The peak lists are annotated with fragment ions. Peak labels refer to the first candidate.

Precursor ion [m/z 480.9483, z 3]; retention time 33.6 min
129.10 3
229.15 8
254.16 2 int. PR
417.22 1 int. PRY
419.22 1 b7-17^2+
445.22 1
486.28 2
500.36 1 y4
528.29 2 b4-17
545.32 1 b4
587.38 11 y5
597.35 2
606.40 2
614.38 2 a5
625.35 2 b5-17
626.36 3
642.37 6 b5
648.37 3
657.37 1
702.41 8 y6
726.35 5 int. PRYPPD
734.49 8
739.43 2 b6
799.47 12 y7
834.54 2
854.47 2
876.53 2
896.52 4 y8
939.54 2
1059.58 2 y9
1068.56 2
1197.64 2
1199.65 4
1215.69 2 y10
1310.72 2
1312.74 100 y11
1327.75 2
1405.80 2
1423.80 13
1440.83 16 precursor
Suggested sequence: KPRYPPDSVRLL (secure)
Molecular formula: C66H109N19O17 | Monoisotopic mass: 1439.8249 Da | Share of listed intensity explained: 73% | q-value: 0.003

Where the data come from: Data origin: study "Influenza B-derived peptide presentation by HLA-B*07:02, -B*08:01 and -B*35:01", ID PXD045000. Organism of origin: Homo sapiens. The sample: strain: C1R.B*07:02; material: B-lymphoblastoid cells; genotype: transfected with HLA-B*07:02; treatment: uninfected; extract: HLA class I peptides immunopurified with W6/32 antibody; fraction: pool 9. Protease digestion: not performed. Instrument: Q Exactive.